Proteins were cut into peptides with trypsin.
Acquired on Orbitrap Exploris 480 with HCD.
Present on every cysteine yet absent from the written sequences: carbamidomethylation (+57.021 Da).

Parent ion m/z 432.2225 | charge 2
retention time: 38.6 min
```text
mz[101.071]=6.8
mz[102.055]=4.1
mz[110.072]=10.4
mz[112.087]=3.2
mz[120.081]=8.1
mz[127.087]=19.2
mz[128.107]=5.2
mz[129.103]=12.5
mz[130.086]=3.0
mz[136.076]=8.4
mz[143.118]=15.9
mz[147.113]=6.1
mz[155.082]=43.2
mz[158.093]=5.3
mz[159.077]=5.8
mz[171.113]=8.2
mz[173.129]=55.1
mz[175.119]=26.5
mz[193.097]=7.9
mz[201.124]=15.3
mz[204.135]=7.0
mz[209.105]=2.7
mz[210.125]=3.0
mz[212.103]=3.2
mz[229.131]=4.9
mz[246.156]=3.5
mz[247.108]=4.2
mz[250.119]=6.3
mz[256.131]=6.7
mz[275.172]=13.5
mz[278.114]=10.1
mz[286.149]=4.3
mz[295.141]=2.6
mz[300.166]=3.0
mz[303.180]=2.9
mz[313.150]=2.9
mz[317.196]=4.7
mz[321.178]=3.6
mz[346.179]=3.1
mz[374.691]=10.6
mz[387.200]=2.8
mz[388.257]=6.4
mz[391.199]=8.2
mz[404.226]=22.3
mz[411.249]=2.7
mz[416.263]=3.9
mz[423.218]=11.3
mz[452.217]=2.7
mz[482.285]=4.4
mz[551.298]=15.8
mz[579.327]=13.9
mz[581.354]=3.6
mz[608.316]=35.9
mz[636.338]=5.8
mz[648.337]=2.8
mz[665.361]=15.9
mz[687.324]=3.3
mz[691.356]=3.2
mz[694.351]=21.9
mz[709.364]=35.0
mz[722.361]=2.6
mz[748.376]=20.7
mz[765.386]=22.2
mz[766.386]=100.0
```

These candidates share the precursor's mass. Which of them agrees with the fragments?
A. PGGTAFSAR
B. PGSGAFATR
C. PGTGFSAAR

(C)

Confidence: 0.99
Peak identities:
ion	m/z
imm R-NH3	112.087
imm F	120.081
a2	127.087
b2	155.082
y1-NH3	158.093
internal GT	159.077
y1	175.119
y2-NH3	229.131
y2	246.156
b3	256.131
b4-H2O	295.141
y3-NH3	300.166
b4	313.150
y3	317.196
y7-H2O++	346.179
y8-H2O++	374.691
y4-NH3	387.200
y4	404.226
p-H2O++	423.218
y5	551.298
y6	608.316
y7-H2O	691.356
y7	709.364
y8-H2O	748.376
y8	766.386